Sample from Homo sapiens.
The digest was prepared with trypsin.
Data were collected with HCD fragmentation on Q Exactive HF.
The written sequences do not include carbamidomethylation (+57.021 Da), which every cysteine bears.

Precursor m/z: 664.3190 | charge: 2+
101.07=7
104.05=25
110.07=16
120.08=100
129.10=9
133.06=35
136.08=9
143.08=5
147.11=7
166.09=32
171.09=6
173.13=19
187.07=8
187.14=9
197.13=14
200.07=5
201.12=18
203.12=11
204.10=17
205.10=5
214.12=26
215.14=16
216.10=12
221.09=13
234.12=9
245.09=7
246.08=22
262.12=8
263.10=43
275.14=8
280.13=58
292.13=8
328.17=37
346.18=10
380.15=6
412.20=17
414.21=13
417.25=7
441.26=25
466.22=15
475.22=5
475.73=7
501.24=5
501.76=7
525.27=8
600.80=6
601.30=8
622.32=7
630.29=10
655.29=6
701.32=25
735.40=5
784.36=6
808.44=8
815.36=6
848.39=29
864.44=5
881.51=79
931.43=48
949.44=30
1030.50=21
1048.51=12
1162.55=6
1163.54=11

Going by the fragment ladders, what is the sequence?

The precursor ion (m/z 664.3190, charge 2+) has a neutral mass of 1326.623 Da.

With a proton (1.007) as the starting point, the b ladder from the N-terminus reads:
b? 414.21: +413.20 = an open gap
b? 501.24: +87.03 = S
b? 630.29: +129.05 = E
b? 701.32: +71.03 = A
b? 848.39: +147.07 = F
b? 949.44: +101.05 = T
b? 1048.51: +99.07 = V
b? 1162.55: +114.04 = N
End of the b ladder to MH+ - H2O: 147.07 = F

Combined: [gap 413.20]SEAFTVNF. These steps give only the mass of each gap.

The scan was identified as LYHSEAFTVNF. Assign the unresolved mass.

Gap 413.20 -> LYH (413.206)
Calculated mass 1326.624 Da; observed 1326.623 Da.

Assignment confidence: 99%
Assigned peaks:
- 166.09: y1 +F
- 280.13: y2 +N
- 414.21: b3 +LYH
- 501.24: b4 +S
- 630.29: b5 +E
- 701.32: b6 +A
- 848.39: b7 +F
- 949.44: b8 +T
- 475.22: b8++
- 1048.51: b9 +V
- 1162.55: b10 +N
- 262.12: y2-H2O
- 263.10: y2-NH3
- 931.43: b8-H2O
- 466.22: b8-H2O++
- 1030.50: b9-H2O
- 173.13: int(TV-CO)
- 201.12: int(TV)
- 214.12: int(VN)
- 110.07: imm H
- 120.08: imm F
- 136.08: imm Y